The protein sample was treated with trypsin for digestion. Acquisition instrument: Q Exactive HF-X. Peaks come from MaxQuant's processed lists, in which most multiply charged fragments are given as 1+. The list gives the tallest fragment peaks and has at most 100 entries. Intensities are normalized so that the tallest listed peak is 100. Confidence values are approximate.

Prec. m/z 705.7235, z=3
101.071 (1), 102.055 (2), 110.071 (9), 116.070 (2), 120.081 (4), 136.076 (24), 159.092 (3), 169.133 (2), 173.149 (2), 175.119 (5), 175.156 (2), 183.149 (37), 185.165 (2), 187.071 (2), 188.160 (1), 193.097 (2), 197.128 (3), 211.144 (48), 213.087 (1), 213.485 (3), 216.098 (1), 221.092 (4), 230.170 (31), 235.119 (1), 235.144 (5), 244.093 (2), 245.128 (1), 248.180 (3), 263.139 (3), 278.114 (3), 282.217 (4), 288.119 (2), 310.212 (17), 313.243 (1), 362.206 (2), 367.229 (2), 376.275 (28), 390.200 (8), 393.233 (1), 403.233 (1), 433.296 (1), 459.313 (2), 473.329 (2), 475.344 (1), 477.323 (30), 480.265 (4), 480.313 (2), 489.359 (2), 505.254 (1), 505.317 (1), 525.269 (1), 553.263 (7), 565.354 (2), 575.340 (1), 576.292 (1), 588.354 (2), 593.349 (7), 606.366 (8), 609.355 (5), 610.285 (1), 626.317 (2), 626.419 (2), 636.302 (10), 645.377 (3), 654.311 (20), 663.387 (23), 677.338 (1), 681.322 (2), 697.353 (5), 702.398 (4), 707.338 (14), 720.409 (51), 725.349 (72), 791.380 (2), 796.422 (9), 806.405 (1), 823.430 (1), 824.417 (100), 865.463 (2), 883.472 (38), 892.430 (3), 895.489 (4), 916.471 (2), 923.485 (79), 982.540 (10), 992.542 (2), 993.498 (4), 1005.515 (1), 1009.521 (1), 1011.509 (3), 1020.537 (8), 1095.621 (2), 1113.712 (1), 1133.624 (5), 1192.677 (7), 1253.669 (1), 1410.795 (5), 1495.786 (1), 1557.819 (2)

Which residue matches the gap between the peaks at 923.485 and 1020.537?
Gap 97.052: proline (P), residue mass 97.053.

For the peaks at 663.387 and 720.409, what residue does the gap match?
The observed gap, 57.022, agrees with the residue mass of glycine (G), 57.021.

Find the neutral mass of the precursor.
Multiplying (m/z − 1.00728) by 3 gives a neutral mass of 2114.149 Da.

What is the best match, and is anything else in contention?
[TMT6plex]-C[Carbamidomethyl]YTAVVPLVYGGETK[TMT6plex]
Est. probability: 0.99

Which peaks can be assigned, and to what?
376.275 is y1; 477.323 is y2; 606.366 is y3; 663.387 is y4; 720.409 is y5; 883.472 is y6; 982.540 is y7; 1095.621 is y8; 1192.677 is y9; 390.200 is b1; 553.263 is b2; 654.311 is b3; 725.349 is b4; 824.417 is b5; 923.485 is b6; 1020.537 is b7; 1133.624 is b8; 459.313 is y2-H2O; 588.354 is y3-H2O; 645.377 is y4-H2O; 702.398 is y5-H2O; 865.463 is y6-H2O; 636.302 is b3-H2O; 707.338 is b4-H2O; 806.405 is b5-H2O; 362.206 is a1; 525.269 is a2; 626.317 is a3; 697.353 is a4; 796.422 is a5; 895.489 is a6; 992.542 is a7; 169.133 is internal-VP-CO; 183.149 is internal-PL-CO; 187.071 is internal-GE; 193.097 is internal-YG-CO; 197.128 is internal-VP; 211.144 is internal-PL; 221.092 is internal-YG; 235.144 is internal-VY-CO; 244.093 is internal-GGE; 263.139 is internal-VY; 278.114 is internal-YGG; 288.119 is internal-GET; 310.212 is internal-VPL; 102.055 is E immonium; 136.076 is Y immonium; 230.170 is intact tag